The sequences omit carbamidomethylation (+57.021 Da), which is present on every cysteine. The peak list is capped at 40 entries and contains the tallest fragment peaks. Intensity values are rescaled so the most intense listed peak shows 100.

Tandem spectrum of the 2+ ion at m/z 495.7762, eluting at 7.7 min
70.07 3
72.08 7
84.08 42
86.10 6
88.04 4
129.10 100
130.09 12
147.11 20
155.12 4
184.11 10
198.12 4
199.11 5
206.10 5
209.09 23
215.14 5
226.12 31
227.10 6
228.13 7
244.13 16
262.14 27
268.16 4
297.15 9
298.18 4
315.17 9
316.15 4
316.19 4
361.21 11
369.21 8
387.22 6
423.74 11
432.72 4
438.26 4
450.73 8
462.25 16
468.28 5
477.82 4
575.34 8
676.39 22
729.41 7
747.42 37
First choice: DKATLTVDK
How sure: 99%
PTMs: none
Calculated mass: 989.5393 Da
Precursor mass error: -1.5 ppm
Share of listed intensity explained: 80%
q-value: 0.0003
Peak identities:
mz,ion
72.08,immonium V
84.08,immonium K-NH3
86.10,immonium L/I
88.04,a1
129.10,y1-H2O
130.09,y1-NH3
147.11,y1
215.14,internal TL
226.12,b2-H2O
227.10,b2-NH3
244.13,b2
262.14,y2
297.15,b3-H2O
298.18,internal TLT-H2O
315.17,b3
316.15,internal TVD
316.19,internal TLT
361.21,y3
387.22,internal ATLT
438.26,y8++
462.25,y4
575.34,y5
676.39,y6
729.41,b7
747.42,y7

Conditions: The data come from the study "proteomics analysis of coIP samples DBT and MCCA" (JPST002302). Derived from Mus musculus. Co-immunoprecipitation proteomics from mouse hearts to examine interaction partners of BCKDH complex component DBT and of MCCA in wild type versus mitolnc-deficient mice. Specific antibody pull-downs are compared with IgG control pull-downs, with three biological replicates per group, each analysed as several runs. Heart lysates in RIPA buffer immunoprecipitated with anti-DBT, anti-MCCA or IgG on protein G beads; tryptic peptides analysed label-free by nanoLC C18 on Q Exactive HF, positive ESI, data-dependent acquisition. Sample details: genotype: wild type; treatment: IgG control pull-down. Proteolytic enzyme: trypsin. Fragment ions were generated by HCD.